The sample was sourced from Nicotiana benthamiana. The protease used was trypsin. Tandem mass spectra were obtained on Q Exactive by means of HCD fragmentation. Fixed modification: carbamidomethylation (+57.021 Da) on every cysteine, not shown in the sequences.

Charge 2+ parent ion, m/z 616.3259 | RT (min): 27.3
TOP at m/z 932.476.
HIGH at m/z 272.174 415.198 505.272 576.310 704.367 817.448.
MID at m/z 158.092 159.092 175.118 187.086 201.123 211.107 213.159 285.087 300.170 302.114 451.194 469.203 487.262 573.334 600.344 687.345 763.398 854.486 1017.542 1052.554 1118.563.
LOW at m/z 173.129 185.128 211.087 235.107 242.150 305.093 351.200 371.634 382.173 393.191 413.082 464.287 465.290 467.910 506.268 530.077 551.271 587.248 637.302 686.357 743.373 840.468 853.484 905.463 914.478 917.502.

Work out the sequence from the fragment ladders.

From precursor m/z 616.3259 and charge 2+, the neutral mass comes to 1230.637 Da.

y series, reading in from the C-terminus, initial value water plus a proton (19.018):
y1 175.118: +156.100 = R
y ion 505.272: +330.154 = residues left unassigned
y ion 576.310: +71.038 = A
y ion 704.367: +128.057 = Q
y ion 817.448: +113.081 = L/I
y ion 932.476: +115.028 = D
y ion 1118.563: +186.087 = W
Spacing between the final y ion and MH+: 113.08 = L/I

Beginning at a proton (1.007), read the b ions from the N-terminus:
b2 300.170: +299.163 = maybe L/I + W; order not shown
b3 415.198: +115.028 = D

Sequence with mass gaps: LWDLQA[gap 330.154]R. L is written for L/I.

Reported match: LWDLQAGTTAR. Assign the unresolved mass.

GTTA accounts for the 330.154 gap (calc. 330.154).
Whole peptide: calculated 1230.636 Da, measured 1230.637.

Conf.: 0.99
Explained peaks: y9 (932.48), y7 (704.37), y6 (576.31), b3 (415.20), y8 (817.45), a2 (272.17), y5 (505.27), b2 (300.17), y5-18 (487.26), y1 (175.12), y7-17 (687.35), internal-WD (302.11), y10 (1118.56), immonium W (159.09), y1-17 (158.09), internal-LQ (242.15), y7-18 (686.36), y10-17^2 (551.27)